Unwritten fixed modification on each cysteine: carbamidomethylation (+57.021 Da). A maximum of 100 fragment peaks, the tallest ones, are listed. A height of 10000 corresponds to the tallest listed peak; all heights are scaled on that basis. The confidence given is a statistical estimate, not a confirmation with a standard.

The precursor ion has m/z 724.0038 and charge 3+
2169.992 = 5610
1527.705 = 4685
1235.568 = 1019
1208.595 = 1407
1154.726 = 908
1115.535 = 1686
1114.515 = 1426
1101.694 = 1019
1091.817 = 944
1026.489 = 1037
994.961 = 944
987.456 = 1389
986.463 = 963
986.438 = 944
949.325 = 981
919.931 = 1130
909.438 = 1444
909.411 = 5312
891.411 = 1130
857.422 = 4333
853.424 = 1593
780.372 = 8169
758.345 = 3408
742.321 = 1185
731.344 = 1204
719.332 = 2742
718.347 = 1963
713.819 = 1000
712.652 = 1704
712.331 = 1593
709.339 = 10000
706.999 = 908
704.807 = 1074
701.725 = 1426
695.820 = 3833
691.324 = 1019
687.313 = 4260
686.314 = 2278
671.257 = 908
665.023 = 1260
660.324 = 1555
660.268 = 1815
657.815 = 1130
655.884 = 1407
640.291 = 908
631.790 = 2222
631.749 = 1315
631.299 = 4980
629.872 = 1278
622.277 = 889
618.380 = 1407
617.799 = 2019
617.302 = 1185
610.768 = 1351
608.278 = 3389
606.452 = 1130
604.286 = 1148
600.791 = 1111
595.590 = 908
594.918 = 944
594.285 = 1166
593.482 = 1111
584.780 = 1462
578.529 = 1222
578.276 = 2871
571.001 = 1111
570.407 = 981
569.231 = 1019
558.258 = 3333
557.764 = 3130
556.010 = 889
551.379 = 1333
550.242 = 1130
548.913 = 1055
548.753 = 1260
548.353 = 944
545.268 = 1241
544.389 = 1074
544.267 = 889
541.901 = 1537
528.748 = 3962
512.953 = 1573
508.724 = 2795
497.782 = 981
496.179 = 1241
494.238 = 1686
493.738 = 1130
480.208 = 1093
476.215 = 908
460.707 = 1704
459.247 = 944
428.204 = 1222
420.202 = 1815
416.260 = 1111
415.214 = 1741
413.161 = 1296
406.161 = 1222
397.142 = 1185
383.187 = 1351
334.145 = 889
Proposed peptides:
1. FDASTHVVEQFEATSTDGTK: 0.99
Mods: none; Precursor error: +1.5 ppm; Share of listed intensity explained: 40%; Protein match: Serine protease, peptidase family S9A (CCNA_03802, A0A0H3CD87); Protein's organism: Caulobacter vibrioides; Neutral mass: 2168.990 Da; Stretches of unproven order: F1-A3, S4-V7, S15-T16, D17-K20
Annotated peaks: 420.202 = y4, 608.278 = y6 +ST, 709.339 = y7 +T, 780.372 = y8 +A, 909.411 = y9 +E, 528.748 = y10^2 +F, 334.145 = b3 +FDA, 758.345 = b7, 857.422 = b8 +V, 986.463 = b9 +E, 493.738 = b9^2, 1114.515 = b10 +Q, 557.764 = b10^2, 631.299 = b11^2 +F, 695.820 = b12^2 +E, 731.344 = b13^2 +A, 691.324 = y7-18, 891.411 = y9-18, 548.753 = b10-18^2, 687.313 = b12-17^2, 2169.992 = precursor, 476.215 = int(QFEA)

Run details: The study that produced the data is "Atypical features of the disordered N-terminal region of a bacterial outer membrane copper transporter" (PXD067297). Sample origin: Caulobacter vibrioides NA1000. Enzymatic digestion was performed using trypsin. MS used: timsTOF Pro.